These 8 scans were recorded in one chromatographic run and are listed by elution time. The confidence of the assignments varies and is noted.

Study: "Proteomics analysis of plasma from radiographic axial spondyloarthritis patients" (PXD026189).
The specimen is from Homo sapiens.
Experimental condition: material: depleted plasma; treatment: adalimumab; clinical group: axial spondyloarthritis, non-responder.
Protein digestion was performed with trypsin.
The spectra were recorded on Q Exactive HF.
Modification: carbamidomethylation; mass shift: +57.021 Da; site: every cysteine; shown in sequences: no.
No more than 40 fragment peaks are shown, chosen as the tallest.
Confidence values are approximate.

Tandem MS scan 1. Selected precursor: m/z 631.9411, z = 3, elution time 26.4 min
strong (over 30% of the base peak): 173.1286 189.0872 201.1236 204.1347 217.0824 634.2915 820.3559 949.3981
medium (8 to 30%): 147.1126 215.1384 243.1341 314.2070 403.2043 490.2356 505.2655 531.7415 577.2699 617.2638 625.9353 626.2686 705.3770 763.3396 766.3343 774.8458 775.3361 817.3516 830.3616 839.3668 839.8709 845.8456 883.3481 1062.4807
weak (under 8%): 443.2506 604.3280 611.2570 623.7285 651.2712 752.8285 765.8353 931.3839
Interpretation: SEETKENEGFTVTAEGK, carrying a potassium ion in place of a proton (+37.956 Da) at an undetermined site
How sure: 40%
Peaks accounted for: {"y1": 147.11, "a2": 189.09, "y2": 204.13, "b2": 217.08, "y5": 505.27, "y6": 604.33, "p-H2O^3+": 625.94, "p-NH3^3+": 626.27, "y12-H2O^2+": 651.27, "y7": 705.38, "y14-H2O^2+": 765.84, "y14-NH3^2+": 766.33, "y14^2+": 774.85, "y15-H2O^2+": 830.36, "y15^2+": 839.37, "y15^2+ isotope": 839.87, "b15^2+": 845.85}

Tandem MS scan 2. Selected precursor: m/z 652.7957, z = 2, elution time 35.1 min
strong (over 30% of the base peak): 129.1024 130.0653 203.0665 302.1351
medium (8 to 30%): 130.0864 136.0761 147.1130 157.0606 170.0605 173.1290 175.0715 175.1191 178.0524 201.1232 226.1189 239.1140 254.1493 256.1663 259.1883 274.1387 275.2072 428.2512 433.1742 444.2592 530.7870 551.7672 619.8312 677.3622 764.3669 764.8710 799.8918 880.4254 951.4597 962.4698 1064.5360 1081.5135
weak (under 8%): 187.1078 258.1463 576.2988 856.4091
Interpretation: SDVM[Dioxidation]YTDWKK
How sure: 75%
Could also be: SDVMYTDW[Dioxidation]KK - 5%
The peaks do not settle the modification site.
Peaks accounted for (top candidate): {"y1-H2O": 129.10, "y1-NH3": 130.09, "imm. Y": 136.08, "y1": 147.11, "a2": 175.07, "b2": 203.07, "a3": 274.14, "y2": 275.21, "b3": 302.14, "y3-NH3": 444.26, "y8^2+": 551.77, "y5": 677.36}

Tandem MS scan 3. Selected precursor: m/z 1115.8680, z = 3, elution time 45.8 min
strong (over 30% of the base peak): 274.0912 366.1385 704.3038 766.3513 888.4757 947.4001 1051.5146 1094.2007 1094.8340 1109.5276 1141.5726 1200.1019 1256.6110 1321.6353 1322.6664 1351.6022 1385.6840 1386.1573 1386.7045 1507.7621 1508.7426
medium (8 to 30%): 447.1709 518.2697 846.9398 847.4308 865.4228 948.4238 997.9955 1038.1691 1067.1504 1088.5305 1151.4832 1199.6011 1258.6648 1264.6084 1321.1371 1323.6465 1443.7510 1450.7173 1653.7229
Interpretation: SEETKENEGFTVTAEGKGQ[Deamidated]GTLSVVTM[Oxidation]YHAK
How sure: 40%
Peaks accounted for: {"b4": 447.17, "y4": 518.27, "b6": 704.30, "y6": 766.35, "y16^2+": 847.43, "y7": 865.42, "b8": 947.40, "y19^2+": 998.00, "y9": 1051.51, "b10": 1151.48, "y23^2+": 1200.10, "y24^2+": 1264.61, "y25^2+": 1321.64, "y12": 1322.67, "b12": 1351.60, "y26^2+": 1386.16, "y14": 1508.74}

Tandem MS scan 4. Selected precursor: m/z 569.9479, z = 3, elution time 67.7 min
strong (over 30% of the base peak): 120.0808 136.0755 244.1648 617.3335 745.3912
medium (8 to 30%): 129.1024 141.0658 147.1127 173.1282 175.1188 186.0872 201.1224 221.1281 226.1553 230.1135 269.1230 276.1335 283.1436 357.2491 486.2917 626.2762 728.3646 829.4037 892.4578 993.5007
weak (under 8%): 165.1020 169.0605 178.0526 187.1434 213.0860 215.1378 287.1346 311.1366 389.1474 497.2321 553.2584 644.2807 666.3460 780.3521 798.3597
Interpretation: ANTVQ[Deamidated]EATFQMELPK
How sure: 95%
PTMs: deamidation on Q5
Formula: C74H118N18O26S
Calculated monoisotopic mass: 1706.8185 Da
Source protein: Inter-alpha-trypsin inhibitor heavy chain H4 (ITIH4, Q14624)
Peaks accounted for: {"imm. F": 120.08, "y1-H2O": 129.10, "y1": 147.11, "b2-NH3": 169.06, "internal-TV-CO": 173.13, "b2": 186.09, "internal-TV": 201.12, "y2-H2O": 226.16, "y2": 244.16, "b3-H2O": 269.12, "internal-FQ": 276.13, "b3": 287.13, "y3": 357.25, "internal-QME": 389.15, "y4": 486.29, "b5-H2O": 497.23, "y5": 617.33, "b6-H2O": 626.28, "y6-NH3": 728.36, "y6": 745.39, "b8-H2O": 798.36, "y7": 892.46, "y8": 993.50}

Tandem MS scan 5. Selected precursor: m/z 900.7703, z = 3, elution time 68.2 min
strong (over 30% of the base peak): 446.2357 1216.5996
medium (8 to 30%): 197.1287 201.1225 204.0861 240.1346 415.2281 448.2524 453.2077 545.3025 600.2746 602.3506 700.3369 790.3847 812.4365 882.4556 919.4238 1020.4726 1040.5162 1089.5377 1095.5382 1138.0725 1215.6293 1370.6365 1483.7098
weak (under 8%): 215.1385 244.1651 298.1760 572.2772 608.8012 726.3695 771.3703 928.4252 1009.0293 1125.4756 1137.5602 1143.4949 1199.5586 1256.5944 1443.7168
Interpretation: EKFSDASYQSINIPVTQ[Deamidated]NMVPSSR with an M+1 precursor
How sure: 90%
PTMs: deamidation on Q17
Formula: C116H183N31O41S
Calculated monoisotopic mass: 2698.2908 Da
Source protein: Complement C5 (C5, P01031)
Peaks accounted for: {"internal-PV": 197.13, "internal-SI": 201.12, "b2-H2O": 240.13, "internal-PVT": 298.18, "y4": 446.24, "y5": 545.30, "y11^2+": 608.80, "y7": 790.38, "y8": 919.42, "y9": 1020.47, "y20-H2O^2+": 1095.54, "b10-H2O": 1125.48, "b10": 1143.49, "y11-NH3": 1199.56, "y11": 1216.60, "b11": 1256.59, "b12": 1370.64, "y13": 1443.72, "b13": 1483.71}

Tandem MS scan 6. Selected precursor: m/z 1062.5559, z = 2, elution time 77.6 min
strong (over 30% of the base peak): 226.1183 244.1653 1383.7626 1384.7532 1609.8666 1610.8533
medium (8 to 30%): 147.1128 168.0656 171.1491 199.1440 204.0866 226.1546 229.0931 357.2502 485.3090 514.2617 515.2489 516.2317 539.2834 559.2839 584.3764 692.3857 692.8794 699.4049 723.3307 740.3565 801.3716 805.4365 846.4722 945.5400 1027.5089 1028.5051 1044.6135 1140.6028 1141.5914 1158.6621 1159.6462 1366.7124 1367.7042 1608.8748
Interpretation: VVNN[Deamidated]SPQPQN[Deamidated]VVFDVQIPK
How sure: 30%
Could also be: VVN[Deamidated]NSPQPQN[Deamidated]VVFDVQIPK - 25%; VVNN[Deamidated]SPQPQ[Deamidated]NVVFDVQIPK - 15%; VVN[Deamidated]NSPQPQ[Deamidated]NVVFDVQIPK - 15%
The peaks do not settle the modification site.
Source protein: Inter-alpha-trypsin inhibitor heavy chain H2 (ITIH2, P19823)
Peaks accounted for (top candidate): {"y1": 147.11, "a2": 171.15, "b2": 199.14, "internal-PQ": 226.12, "y2-H2O": 226.15, "y2": 244.17, "y3": 357.25, "y4": 485.31, "b5": 515.25, "internal-PQN[Deamidated]VV": 539.28, "y5": 584.38, "y12^2+": 692.88, "y6": 699.40, "b7-NH3": 723.33, "b7": 740.36, "y14^2+": 805.44, "y7": 846.47, "y8": 945.54, "y9": 1044.61, "y10": 1159.65, "y12": 1384.75, "y14": 1609.87}

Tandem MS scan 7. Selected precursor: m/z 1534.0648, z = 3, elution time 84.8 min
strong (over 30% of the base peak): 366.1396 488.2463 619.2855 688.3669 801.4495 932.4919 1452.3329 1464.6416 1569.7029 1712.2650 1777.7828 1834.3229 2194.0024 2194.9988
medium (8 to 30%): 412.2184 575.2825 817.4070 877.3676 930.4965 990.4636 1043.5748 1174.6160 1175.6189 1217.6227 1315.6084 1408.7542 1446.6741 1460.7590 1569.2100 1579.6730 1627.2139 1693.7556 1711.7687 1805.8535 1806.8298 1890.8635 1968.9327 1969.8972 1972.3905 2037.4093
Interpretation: unidentified

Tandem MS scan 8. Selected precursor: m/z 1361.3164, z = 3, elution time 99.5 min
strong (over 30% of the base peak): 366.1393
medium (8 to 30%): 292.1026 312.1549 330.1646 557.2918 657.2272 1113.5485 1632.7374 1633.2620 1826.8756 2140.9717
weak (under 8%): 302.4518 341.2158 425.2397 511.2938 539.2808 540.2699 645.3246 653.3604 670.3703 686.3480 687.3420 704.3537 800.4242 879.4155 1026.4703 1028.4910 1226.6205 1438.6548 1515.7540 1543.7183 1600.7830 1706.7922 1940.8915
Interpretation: IDTINLFPATLFDAYM[Oxidation]VAQ[Deamidated]NPGEWMLSCQNLNHLK
How sure: 65%
Could also be: IDTINLFPATLFDAYM[Oxidation]VAQN[Deamidated]PGEWMLSCQNLNHLK - 15%
The peaks do not settle the modification site.
Peaks accounted for (top candidate): {"b3-H2O": 312.15, "b3": 330.16, "internal-INL": 341.22, "b4-H2O": 425.24, "y4": 511.29, "b5-H2O": 539.28, "b5-NH3": 540.27, "b5": 557.29, "internal-PATLFD": 645.32, "b6-NH3": 653.36, "b6": 670.37, "b7-NH3": 800.42, "y17-H2O^2+": 1026.47, "y9": 1113.55, "y10": 1226.62, "b14-NH3": 1515.75, "y28^2+": 1633.26, "y29^2+": 1706.79, "y15": 1826.88, "y16": 1940.89, "y18": 2140.97}